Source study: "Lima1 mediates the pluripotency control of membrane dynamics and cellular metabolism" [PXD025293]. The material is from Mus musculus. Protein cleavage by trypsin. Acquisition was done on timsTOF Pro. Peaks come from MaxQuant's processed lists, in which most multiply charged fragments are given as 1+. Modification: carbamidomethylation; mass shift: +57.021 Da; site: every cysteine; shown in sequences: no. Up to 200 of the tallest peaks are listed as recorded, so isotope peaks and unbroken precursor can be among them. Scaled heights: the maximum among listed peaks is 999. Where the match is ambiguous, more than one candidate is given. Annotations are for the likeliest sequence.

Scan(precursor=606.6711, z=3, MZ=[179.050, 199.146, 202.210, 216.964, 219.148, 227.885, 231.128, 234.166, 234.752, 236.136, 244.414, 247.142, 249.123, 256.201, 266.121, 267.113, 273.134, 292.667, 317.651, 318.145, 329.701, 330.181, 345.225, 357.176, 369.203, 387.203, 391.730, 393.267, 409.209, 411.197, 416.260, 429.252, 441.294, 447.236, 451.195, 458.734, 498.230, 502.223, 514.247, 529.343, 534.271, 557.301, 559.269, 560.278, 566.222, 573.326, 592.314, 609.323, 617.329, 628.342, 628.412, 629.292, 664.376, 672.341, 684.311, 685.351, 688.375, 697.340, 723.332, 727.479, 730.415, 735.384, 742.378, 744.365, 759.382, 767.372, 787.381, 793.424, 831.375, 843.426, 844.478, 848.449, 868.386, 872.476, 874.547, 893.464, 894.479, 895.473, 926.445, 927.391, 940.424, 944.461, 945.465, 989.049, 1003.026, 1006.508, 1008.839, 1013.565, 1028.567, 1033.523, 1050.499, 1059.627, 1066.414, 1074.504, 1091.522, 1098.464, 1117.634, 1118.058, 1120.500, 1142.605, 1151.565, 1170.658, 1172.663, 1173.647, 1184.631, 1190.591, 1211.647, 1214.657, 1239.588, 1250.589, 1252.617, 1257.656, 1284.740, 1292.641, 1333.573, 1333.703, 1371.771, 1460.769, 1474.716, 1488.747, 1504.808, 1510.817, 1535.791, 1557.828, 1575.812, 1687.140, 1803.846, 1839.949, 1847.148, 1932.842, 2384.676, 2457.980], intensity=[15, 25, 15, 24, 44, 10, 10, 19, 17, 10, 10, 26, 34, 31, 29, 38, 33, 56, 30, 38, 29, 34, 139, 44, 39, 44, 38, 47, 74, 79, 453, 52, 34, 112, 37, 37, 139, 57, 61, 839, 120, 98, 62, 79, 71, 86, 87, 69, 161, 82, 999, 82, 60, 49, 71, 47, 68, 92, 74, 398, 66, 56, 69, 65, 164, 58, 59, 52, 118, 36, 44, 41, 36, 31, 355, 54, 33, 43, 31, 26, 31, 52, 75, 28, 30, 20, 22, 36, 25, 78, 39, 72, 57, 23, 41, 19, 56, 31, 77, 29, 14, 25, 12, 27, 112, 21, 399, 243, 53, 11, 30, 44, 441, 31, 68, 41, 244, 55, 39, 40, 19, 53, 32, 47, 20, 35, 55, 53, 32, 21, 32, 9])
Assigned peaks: 219.148 FV-CO internal, 247.142 FV internal, 345.225 y3, 411.197 PQGQ internal, 416.260 y4, 447.236 b3, 529.343 y5, 534.271 b4, 628.412 y6, 727.479 y7, 759.382 b6, 874.547 y8, 926.445 b8-H2O, 944.461 b8, 1059.627 y10, 1074.504 b9-NH3, 1091.522 b9, 1170.658 y11-NH3, 1190.591 b10, 1284.740 y12, 1371.771 y13
Putative peptide: IFWSPQGQFVVLAGLR - near certain
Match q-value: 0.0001; Protein: Eukaryotic translation initiation factor 3 subunit B (Eif3b, Q8JZQ9); Location: 603-618; Organism: Mus musculus; Measured neutral mass: 1816.991 Da; Termini: one end was not made by the enzyme